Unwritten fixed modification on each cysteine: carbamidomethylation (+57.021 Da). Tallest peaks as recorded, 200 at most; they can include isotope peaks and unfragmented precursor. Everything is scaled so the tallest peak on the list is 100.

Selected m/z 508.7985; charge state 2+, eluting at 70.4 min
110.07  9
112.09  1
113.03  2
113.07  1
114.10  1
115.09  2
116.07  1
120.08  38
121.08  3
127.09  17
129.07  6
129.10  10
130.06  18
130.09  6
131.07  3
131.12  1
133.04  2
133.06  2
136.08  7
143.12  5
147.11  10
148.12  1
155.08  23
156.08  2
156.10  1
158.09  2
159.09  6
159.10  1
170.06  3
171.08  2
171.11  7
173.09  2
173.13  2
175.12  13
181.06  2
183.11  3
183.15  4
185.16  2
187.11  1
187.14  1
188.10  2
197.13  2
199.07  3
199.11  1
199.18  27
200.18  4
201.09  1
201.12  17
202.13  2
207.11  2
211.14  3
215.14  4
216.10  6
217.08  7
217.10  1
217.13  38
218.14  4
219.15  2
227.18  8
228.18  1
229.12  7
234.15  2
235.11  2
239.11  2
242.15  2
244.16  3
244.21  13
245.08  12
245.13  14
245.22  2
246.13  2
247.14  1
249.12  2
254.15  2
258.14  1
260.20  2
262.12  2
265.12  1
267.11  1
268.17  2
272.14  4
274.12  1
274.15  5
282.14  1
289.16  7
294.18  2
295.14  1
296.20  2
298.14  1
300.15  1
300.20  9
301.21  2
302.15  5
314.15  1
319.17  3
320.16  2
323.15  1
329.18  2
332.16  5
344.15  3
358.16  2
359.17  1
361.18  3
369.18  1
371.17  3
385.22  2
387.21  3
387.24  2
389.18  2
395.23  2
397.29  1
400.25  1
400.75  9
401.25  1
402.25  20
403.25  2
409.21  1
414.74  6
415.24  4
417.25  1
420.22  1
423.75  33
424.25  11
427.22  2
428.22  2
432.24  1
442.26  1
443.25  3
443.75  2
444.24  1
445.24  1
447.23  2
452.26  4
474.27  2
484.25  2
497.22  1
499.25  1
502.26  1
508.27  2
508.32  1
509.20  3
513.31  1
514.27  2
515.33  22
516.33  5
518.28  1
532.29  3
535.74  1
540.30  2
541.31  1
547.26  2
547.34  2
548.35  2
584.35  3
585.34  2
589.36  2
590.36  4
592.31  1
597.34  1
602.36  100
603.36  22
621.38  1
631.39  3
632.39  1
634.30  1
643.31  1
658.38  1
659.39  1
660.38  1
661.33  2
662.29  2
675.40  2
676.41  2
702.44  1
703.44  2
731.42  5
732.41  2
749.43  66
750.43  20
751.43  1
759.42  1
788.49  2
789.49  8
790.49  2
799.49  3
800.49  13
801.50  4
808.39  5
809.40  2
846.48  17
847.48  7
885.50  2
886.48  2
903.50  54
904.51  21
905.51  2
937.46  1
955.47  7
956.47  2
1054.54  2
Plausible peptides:
#1 IGPFSILNR (prob. 0.99)
Elemental formula: C47H77N13O12
Calculated mass: 1015.5815 Da
Precursor mass error: +1.0 ppm
Intensity explained: 65%
Cleavages seen: 8 of 8
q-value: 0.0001
Order taken from the database: none
Matched peaks:
- 112.09: imm(R-NH3)
- 120.08: imm(F)
- 121.08: imm(F) isotope
- 127.09: int GP-CO
- 143.12: a2+
- 155.08: int GP
- 156.08: int GP isotope
- 158.09: y1-NH3+
- 171.11: b2+
- 173.13: int SI-CO
- 175.12: y1+
- 183.11: int SI-H2O
- 199.18: int IL-CO
- 200.18: int IL-CO isotope
- 201.12: int SI
- 202.13: int SI isotope
- 207.11: int FS-CO
- 217.10: int FS-H2O
- 217.13: int PF-CO
- 218.14: int PF-CO isotope
- 227.18: int IL
- 228.18: int IL isotope
- 235.11: int FS
- 245.13: int PF
- 246.13: int PF isotope
- 268.17: b3+
- 272.14: y2-NH3+
- 289.16: y2+
- 302.15: int GPF
- 314.15: int PFS-H2O
- 332.16: int PFS
- 385.22: y3-NH3+
- 389.18: int GPFS
- 402.25: y3+
- 403.25: y3+ isotope
- 414.74: y7-H2O++
- 415.24: y7-H2O++ isotope
- 423.75: y7++
- 424.25: y7++ isotope
- 443.25: y8-H2O++
- 443.75: y8-NH3++
- 444.24: y8-NH3++ isotope
- 445.24: int PFSI
- 452.26: y8++
- 474.27: a5+
- 484.25: b5-H2O+
- 502.26: b5+
- 515.33: y4+
- 516.33: y4+ isotope
- 584.35: y5-H2O+
- 585.34: y5-NH3+
- 597.34: b6-H2O+
- 602.36: y5+
- 603.36: y5+ isotope
- 731.42: y6-H2O+
- 749.43: y6+
- 750.43: y6+ isotope
- 751.43: y6+ 2nd isotope
- 846.48: y7+
- 847.48: y7+ isotope
- 885.50: y8-H2O+
- 886.48: y8-NH3+
- 903.50: y8+
- 904.51: y8+ isotope
- 905.51: y8+ 2nd isotope

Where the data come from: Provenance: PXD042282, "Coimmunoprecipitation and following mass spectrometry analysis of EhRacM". Sample species: Entamoeba histolytica HM-1:IMSS. Experimental condition: strain: HM-1:IMSS; material: trophozoites; genotype: empty vector (pEhEx-HA mock); treatment: DSP crosslinking; medium: BIS medium; extract: anti-HA co-immunoprecipitation eluate. The digest was prepared with trypsin. What were the spectra measured on? Orbitrap Fusion Lumos.